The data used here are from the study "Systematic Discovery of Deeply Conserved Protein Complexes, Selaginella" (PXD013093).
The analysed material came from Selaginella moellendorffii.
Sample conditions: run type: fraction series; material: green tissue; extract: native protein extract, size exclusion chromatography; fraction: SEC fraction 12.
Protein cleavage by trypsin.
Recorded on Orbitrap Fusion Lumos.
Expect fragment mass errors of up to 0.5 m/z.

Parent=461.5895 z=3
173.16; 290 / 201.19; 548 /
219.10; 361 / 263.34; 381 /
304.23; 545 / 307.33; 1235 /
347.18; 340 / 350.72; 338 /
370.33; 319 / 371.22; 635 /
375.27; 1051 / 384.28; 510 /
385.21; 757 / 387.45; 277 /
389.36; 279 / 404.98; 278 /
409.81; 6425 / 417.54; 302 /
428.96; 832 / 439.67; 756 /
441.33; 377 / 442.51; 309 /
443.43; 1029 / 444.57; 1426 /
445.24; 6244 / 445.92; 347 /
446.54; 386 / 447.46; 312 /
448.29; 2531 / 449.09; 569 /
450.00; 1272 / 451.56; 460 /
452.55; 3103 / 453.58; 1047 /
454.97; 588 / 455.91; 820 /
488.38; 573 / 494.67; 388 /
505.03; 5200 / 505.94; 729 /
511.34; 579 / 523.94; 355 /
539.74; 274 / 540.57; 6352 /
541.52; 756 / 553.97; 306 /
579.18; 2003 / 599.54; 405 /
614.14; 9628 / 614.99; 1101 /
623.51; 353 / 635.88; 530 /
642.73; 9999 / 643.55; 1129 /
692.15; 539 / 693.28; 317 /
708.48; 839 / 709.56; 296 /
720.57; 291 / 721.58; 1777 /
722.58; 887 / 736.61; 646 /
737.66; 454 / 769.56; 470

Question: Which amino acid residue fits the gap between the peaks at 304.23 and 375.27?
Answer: Gap of 71.04 observed, consistent with residue mass 71.04 for alanine (A).

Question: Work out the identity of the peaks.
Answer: 304.23 [b3]; 375.27 [b4]; 384.28 [y7(2+)]; 409.81 [y11(3+)]; 428.96 [y12(3+)]; 448.29 [y8(2+)]; 455.91 [precursor-H2O(3+)]; 488.38 [b5]; 505.03 [y9(2+)]; 540.57 [y10(2+)]; 614.14 [y11(2+)]; 642.73 [y12(2+)]

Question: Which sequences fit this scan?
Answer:
- VGFAIQELHAAAR | 99%

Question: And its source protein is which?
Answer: Amidase domain-containing protein (SELMODRAFT_439658, D8R6S9), residues 596 to 608.